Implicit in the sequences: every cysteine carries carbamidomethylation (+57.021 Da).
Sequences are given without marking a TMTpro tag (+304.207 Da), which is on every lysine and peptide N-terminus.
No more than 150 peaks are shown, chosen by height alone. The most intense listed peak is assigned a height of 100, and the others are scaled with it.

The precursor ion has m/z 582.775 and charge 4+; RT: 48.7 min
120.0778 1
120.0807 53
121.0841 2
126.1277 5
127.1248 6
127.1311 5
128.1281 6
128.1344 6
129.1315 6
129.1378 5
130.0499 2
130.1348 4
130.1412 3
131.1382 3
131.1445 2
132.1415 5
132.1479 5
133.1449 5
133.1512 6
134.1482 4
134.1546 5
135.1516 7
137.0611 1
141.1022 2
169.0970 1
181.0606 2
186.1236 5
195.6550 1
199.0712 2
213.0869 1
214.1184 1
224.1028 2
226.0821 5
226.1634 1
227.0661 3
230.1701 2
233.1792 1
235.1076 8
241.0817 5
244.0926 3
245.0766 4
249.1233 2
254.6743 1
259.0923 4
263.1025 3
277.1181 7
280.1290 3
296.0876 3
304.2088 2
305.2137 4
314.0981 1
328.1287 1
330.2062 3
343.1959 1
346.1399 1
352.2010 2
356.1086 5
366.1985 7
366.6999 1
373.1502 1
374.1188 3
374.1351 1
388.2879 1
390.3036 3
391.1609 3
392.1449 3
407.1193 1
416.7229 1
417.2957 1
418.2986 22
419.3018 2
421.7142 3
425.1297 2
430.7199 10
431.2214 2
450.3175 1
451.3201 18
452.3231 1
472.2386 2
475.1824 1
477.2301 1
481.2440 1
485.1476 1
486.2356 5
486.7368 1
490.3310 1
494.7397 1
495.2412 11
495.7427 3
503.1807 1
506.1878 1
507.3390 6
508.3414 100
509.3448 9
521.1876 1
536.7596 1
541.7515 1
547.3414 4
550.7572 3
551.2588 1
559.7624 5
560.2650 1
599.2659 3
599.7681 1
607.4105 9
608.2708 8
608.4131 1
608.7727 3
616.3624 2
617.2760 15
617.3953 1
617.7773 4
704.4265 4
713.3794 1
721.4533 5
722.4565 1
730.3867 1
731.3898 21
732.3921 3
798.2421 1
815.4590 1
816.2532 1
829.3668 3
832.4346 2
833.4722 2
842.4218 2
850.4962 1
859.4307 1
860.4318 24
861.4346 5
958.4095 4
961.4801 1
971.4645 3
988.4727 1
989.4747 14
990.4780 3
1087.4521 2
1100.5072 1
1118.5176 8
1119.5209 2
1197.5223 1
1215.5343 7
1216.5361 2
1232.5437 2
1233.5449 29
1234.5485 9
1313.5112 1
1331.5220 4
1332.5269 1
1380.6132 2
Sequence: IES(ph)DEEEDFENVGK
Est. probability: 99%
Modifications: phosphorylation on S3
Matched intensity: 76%
Bond coverage: 11 of 13
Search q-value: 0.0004
From protein: Remodeling and spacing factor 1 (RSF1, Q96T23)
Residues whose order the peaks leave open: S3-D4, E7-D8
Labelled peaks: y1+ (451.3201), y1++ (226.1634), y2+ (508.3414), y2++ (254.6743), y3+ (607.4105), y3++ (304.2088), y4+ (721.4533), y5+ (850.4962), b1+ (418.2986), b2+ (547.3414), b4+ (829.3668), b5+ (958.4095), b6+ (1087.4521), b8+ (1331.5220), y2-H2O+ (490.3310), y4-NH3+ (704.4265), y5-NH3+ (833.4722), b3-H3PO4+ (616.3624), b4-H3PO4+ (731.3898), b5-H3PO4+ (860.4318), b6-H3PO4+ (989.4747), b7-H3PO4+ (1118.5176), b8-H3PO4+ (1233.5449), b8-H2O+ (1313.5112), b9-H3PO4+ (1380.6132), a1+ (390.3036), int(NV-CO) (186.1236), int(NV) (214.1184), int(EN-H2O) (226.0821), int(DE-H2O) (227.0661), int(DF-CO) (235.1076), int(EE-H2O) (241.0817), int(EN) (244.0926), int(DE) (245.0766), int(FE-CO) (249.1233), int(EE) (259.0923), int(DF) (263.1025), int(FE) (277.1181), int(DEE-H2O) (356.1086), int(FEN-H2O) (373.1502), int(DEE) (374.1188), int(EDF-H2O) (374.1351), int(FEN) (391.1609), int(EDF) (392.1449), int(DFEN) (506.1878), int(EEDF) (521.1876), imm(F) (120.0807), whole tag (305.2137), reporter (126.1277), reporter (127.1248), reporter (127.1311), reporter (128.1281), reporter (128.1344), reporter (129.1315), reporter (129.1378), reporter (130.1348), reporter (130.1412), reporter (131.1382), reporter (131.1445), reporter (132.1415), reporter (132.1479), reporter (133.1449), reporter (133.1512), reporter (134.1482), reporter (134.1546), reporter (135.1516), imm(F) M+1 (121.0841), b1+ M+1 (419.3018), y1+ M+1 (452.3231), y2+ M+1 (509.3448), y3+ M+1 (608.4131), y4+ M+1 (722.4565), b4-H3PO4+ M+1 (732.3921), b5-H3PO4+ M+1 (861.4346), b6-H3PO4+ M+1 (990.4780), b7-H3PO4+ M+1 (1119.5209), b8-H3PO4+ M+1 (1234.5485), b8+ M+1 (1332.5269)

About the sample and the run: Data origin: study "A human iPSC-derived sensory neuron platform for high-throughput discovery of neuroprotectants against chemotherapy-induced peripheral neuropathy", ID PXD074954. The sample is from Homo sapiens. The sample: run type: fraction series; extract: Fe-NTA phosphopeptide enrichment; fraction: 17. Cleavage enzyme: trypsin. Fragmentation: HCD; instrument: Orbitrap Ascend.